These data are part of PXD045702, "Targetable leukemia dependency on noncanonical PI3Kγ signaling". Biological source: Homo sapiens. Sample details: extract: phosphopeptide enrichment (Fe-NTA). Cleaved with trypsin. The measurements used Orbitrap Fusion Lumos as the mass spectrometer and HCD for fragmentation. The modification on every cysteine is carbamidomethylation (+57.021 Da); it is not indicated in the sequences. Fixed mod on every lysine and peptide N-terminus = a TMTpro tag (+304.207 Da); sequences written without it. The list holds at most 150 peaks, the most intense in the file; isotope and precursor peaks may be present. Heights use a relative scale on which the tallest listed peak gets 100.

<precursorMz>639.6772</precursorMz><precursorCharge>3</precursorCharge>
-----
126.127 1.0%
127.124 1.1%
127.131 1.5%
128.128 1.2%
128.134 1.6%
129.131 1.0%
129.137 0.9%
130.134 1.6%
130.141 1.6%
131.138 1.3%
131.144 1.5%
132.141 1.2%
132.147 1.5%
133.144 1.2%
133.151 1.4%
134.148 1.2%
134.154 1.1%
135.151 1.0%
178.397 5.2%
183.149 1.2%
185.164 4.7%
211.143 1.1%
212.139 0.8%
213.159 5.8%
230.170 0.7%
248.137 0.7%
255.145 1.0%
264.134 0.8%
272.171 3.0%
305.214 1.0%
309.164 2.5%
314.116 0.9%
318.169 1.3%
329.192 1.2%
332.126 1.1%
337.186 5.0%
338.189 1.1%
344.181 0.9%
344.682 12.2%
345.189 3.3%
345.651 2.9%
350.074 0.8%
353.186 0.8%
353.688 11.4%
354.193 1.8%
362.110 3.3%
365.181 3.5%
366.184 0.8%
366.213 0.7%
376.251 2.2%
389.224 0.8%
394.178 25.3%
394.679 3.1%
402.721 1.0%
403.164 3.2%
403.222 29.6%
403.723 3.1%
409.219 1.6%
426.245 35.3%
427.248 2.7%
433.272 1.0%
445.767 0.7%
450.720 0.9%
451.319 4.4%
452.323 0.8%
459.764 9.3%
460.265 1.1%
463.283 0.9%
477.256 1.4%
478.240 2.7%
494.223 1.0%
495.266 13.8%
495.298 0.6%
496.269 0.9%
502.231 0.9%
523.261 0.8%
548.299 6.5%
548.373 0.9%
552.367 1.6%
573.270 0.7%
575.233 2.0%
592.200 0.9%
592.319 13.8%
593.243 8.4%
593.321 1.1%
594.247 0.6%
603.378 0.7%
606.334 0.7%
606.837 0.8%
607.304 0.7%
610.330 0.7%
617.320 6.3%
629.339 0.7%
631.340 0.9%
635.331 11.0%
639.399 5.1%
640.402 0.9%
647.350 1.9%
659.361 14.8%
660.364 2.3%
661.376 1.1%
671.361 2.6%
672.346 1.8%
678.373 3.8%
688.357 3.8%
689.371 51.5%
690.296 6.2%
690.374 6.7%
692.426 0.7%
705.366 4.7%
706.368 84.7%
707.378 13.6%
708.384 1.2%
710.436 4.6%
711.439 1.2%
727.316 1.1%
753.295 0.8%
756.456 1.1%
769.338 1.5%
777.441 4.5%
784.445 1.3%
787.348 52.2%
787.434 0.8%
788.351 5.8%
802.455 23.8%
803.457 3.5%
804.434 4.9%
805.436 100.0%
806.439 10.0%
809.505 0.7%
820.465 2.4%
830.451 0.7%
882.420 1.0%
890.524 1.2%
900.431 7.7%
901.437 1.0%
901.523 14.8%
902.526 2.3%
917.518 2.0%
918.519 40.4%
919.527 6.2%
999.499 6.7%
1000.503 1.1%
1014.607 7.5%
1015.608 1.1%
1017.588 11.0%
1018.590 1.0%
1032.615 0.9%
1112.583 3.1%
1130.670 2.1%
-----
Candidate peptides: {"AGDSAVLVLPPS[+79.9663]PGPR": 0.99}
Molecular formula: C76[13C]7H139N20[15N]2O27P; Calculated monoisotopic mass: 1916.0093 Da; Intensity explained: 79%; Protein match: PDZ and LIM domain protein 2 (PDLIM2, Q96JY6); Protein positions: 186-201; Order taken from the database: P15-R16
Annotated peaks: 805.436 is b6, 706.368 is b5, 787.348 is y7, 689.371 is y7-H3PO4, 918.519 is b7, 426.245 is y4, 394.178 is y7(2+), 802.455 is y8-H3PO4, 901.523 is y9-H3PO4, 592.319 is y6-H3PO4, 495.266 is y5-H3PO4, 707.378 is b5 M+1, 1017.588 is b8, 635.331 is b4, 806.439 is b6 M+1, 593.243 is y5, 900.431 is y8, 1014.607 is y10-H3PO4, 690.374 is y7-H3PO4 M+1, 999.499 is y9, 548.299 is b3, 617.320 is b4-H2O, 690.296 is y6, 919.527 is b7 M+1, 213.159 is internal VL, 788.351 is y7 M+1, 185.164 is internal VL-CO, 777.441 is a6, 678.373 is a5, 688.357 is b5-H2O, 803.457 is y8-H3PO4 M+1, 362.110 is internal PPS[+79.9663], 345.189 is y7-H3PO4(2+), 394.679 is y7(2+) M+1, 1112.583 is y10, 272.171 is y2, 345.651 is y6(2+), 427.248 is y4 M+1, 902.526 is y9-H3PO4 M+1, 376.251 is b1, 1130.670 is b9, 575.233 is y5-H2O, 409.219 is y4-NH3, 130.134 is reporter, 128.134 is reporter, 130.141 is reporter, 132.147 is reporter, 769.338 is y7-H2O, 127.131 is reporter, 131.144 is reporter, 133.151 is reporter, 131.138 is reporter, 329.192 is y3, 132.141 is reporter, 708.384 is b5 M+2, 134.148 is reporter, 183.149 is internal LP-CO, 128.128 is reporter, 133.144 is reporter, 890.524 is a7, 1015.608 is y10-H3PO4 M+1, 593.321 is y6-H3PO4 M+1, 127.124 is reporter, 211.143 is internal LP, 134.154 is reporter, 1000.503 is y9 M+1, 135.151 is reporter, 255.145 is y2-NH3, 882.420 is y8-H2O, 126.127 is reporter, 129.131 is reporter, 433.272 is b2, 1018.590 is b8 M+1, 305.214 is intact tag, 901.437 is y8 M+1, 129.137 is reporter, 496.269 is y5-H3PO4 M+1, 450.720 is y8(2+), 606.837 is y11(2+) M+1, 606.334 is y11(2+), 248.137 is y5-H3PO4(2+), 594.247 is y5 M+1